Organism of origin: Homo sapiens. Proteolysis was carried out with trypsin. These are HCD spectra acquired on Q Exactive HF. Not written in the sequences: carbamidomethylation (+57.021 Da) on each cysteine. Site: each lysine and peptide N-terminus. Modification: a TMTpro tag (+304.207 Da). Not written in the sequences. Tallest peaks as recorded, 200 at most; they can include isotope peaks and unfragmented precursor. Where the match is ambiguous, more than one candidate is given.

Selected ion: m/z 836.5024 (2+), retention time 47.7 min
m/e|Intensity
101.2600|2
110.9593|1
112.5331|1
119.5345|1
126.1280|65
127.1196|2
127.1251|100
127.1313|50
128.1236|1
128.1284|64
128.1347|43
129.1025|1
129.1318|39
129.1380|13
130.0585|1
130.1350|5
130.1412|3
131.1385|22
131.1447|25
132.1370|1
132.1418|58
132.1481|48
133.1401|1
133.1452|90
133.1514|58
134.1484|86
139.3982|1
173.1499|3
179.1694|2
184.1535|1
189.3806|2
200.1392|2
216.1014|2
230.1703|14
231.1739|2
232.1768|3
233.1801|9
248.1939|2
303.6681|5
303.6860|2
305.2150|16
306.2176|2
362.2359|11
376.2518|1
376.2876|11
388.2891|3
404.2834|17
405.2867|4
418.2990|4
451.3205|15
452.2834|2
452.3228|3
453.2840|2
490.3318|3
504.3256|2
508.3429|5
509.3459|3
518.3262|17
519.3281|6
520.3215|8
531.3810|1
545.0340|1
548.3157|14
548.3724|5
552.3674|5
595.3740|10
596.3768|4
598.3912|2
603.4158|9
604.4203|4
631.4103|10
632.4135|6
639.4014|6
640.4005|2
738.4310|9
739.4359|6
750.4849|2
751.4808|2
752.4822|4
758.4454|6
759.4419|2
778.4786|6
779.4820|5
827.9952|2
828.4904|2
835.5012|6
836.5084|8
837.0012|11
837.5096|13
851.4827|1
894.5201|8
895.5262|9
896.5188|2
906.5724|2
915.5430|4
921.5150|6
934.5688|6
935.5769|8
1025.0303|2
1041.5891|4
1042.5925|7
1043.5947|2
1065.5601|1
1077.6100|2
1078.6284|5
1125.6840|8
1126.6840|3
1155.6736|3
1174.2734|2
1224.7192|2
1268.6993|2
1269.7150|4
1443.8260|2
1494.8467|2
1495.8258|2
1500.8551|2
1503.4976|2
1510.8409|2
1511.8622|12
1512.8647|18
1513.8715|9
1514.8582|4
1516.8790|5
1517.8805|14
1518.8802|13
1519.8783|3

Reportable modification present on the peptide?
The answer is yes: methylation on E7.

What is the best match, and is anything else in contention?
1. VNIFGVE(+14.02)SGK (strong, 90%)

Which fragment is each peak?
reporter ion: 126.13
reporter ion: 127.12
reporter ion: 127.13
reporter ion: 127.13
reporter ion: 128.12
reporter ion: 128.13
reporter ion: 128.13
reporter ion: 129.13
reporter ion: 129.14
reporter ion: 130.14
reporter ion: 130.14
reporter ion: 131.14
reporter ion: 131.14
reporter ion: 132.14
reporter ion: 132.14
reporter ion: 132.15
reporter ion: 133.14
reporter ion: 133.15
reporter ion: 133.15
reporter ion: 134.15
cleaved tag: 305.22
cleaved tag isotope: 306.22
a(1): 376.29
b(1): 404.28
b(1) isotope: 405.29
y(1): 451.32
y(1) isotope: 452.32
a(2): 490.33
y(2): 508.34
y(2) isotope: 509.35
b(2): 518.33
b(2) isotope: 519.33
y(3): 595.37
y(3) isotope: 596.38
a(3): 603.42
a(3) isotope: 604.42
b(3): 631.41
b(3) isotope: 632.41
y(4): 738.43
y(4) isotope: 739.44
a(4): 750.48
b(4): 778.48
b(4) isotope: 779.48
precursor-NH3 2+: 828.00
precursor-NH3 2+ isotope: 828.49
y(6): 894.52
y(6) isotope: 895.53
a(6): 906.57
b(6): 934.57
y(7): 1041.59